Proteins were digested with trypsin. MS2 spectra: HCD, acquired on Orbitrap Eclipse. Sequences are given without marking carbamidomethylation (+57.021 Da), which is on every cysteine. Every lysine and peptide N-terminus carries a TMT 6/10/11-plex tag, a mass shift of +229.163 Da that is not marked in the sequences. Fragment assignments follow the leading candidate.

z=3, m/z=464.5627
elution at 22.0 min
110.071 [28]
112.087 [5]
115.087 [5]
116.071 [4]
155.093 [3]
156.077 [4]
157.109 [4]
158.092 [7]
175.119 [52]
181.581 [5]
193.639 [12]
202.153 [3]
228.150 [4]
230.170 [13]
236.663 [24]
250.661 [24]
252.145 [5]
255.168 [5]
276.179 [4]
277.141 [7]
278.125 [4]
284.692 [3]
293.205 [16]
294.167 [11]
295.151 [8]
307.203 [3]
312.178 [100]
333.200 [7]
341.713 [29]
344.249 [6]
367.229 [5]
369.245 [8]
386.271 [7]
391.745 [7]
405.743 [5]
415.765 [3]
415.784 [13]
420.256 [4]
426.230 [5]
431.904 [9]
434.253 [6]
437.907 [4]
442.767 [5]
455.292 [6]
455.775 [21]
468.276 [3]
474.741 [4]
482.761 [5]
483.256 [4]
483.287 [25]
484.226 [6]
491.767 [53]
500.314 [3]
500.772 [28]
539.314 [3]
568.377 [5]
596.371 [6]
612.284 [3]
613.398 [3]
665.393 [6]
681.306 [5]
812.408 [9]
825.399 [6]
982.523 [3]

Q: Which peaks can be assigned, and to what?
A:
y1: 175.119
y2: 312.178
y4: 484.226
y5: 612.284
b1: 386.271
b1(2+): 193.639
b2: 500.314
b2(2+): 250.661
b3: 613.398
b3(2+): 307.203
y1-H2O: 157.109
y1-NH3: 158.092
y2-H2O: 294.167
y2-NH3: 295.151
y6-H3PO4: 681.306
b2-NH3: 483.287
b3-NH3: 596.371
b4-H3PO4(2+): 341.713
b5-H3PO4(2+): 405.743
b6-H3PO4(2+): 434.253
b7-H3PO4: 982.523
b7-H3PO4(2+): 491.767
precursor-H3PO4(3+): 431.904
immonium H: 110.071
immonium R-NH3: 112.087
tag ion: 230.170

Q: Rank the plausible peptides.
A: RNIS(ph)QGDHR
Estimated probability: 99%
Alternatives: none found

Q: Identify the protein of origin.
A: Protein phosphatase PPM4, putative (PF3D7_1249300, Q8I4U1), residues 576 to 584.

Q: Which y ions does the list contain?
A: y1, y2, y4 and y5.

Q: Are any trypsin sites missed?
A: No cut occurred after R1, so the count is 1.

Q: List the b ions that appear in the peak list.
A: b1, b2 and b3.